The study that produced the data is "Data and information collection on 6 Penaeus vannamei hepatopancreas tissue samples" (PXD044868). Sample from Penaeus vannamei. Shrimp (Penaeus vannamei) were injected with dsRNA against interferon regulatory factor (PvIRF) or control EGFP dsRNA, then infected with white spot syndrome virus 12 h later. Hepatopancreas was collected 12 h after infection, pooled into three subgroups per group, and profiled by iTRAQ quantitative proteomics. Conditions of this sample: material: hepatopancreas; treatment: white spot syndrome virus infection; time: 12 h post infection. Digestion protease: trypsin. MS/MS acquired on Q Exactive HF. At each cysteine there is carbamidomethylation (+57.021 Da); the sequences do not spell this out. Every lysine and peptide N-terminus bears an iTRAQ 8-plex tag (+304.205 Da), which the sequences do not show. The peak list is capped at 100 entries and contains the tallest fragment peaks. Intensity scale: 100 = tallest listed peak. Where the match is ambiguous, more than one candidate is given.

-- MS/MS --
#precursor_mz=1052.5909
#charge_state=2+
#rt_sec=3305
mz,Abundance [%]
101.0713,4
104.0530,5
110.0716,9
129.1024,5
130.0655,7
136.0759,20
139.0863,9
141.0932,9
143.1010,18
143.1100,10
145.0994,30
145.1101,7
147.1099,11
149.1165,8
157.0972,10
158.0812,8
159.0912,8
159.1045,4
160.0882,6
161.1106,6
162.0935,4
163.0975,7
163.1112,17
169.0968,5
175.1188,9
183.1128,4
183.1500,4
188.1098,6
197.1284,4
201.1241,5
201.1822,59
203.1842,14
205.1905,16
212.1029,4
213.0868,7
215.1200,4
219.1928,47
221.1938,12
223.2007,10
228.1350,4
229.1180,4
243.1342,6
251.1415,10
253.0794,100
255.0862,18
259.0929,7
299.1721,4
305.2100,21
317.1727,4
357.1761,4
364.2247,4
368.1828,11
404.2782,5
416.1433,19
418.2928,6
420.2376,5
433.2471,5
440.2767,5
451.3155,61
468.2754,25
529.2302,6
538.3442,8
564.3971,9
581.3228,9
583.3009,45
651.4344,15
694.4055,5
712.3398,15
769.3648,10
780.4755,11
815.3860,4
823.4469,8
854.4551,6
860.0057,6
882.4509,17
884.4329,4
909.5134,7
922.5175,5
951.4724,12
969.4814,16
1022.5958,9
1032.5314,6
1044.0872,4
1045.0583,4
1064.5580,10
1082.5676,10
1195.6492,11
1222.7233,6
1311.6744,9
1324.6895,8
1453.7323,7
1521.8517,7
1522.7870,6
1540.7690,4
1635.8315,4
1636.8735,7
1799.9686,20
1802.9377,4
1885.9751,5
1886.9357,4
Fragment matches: 451.3155 = y1 +K, 564.3971 = y2 +L, 651.4344 = y3 +S, 780.4755 = y4 +E, 909.5134 = y5 +E, 1022.5958 = y6 +L, 1222.7233 = y8 +SI, 1521.8517 = y11 +EGL, 1636.8735 = y12 +D, 468.2754 = b1 +Y, 583.3009 = b2 +D, 712.3398 = b3 +E, 769.3648 = b4 +G, 882.4509 = b5 +L, 969.4814 = b6 +S, 1082.5676 = b7 +I, 1195.6492 = b8 +L, 1324.6895 = b9 +E, 1453.7323 = b10 +E, 1540.7690 = b11 +S, 951.4724 = b6-H2O, 1064.5580 = b7-H2O, 1635.8315 = b12-H2O, 440.2767 = a1, 854.4551 = a5, 1044.0872 = precursor-NH3++, 136.0759 = Y immonium, 305.2100 = tag ion
Peptide candidates:
* YDEGLSILEESLK, confident, 99%
Monoisotopic mass: 2103.1561 Da
Explained intensity: 34%
Cleavages seen: 12 of 12
From protein: Leucine-rich PPR motif-containing protein, mitochondrial (C7M84_015486, A0A423SQJ1)
Position in protein: 1307-1319
Taxon: Penaeus vannamei
Residues whose order the peaks leave open: none